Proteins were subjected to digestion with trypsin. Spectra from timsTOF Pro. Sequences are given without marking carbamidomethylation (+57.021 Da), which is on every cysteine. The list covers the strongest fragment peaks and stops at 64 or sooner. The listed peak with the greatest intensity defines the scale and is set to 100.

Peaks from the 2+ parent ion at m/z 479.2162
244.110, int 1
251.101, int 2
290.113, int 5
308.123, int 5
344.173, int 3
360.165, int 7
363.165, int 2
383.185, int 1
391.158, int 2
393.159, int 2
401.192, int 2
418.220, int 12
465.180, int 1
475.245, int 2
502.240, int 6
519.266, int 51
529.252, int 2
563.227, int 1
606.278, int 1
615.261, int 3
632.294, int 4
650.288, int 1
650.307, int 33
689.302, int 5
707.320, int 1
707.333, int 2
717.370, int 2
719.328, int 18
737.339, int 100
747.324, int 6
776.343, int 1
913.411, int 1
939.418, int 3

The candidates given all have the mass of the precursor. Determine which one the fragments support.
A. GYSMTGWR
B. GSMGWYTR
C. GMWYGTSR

Result: A, GYSMTGWR.

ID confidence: 0.99
Marked peaks: 244.110 is internal GW | 251.101 is internal YS | 290.113 is b(3)-H2O | 308.123 is b(3) | 344.173 is y(2)-NH3 | 360.165 is y(6)-H2O(2+) | 401.192 is y(3)-NH3 | 418.220 is y(3) | 502.240 is y(4)-NH3 | 519.266 is y(4) | 632.294 is y(5)-H2O | 650.307 is y(5) | 719.328 is y(6)-H2O | 737.339 is y(6)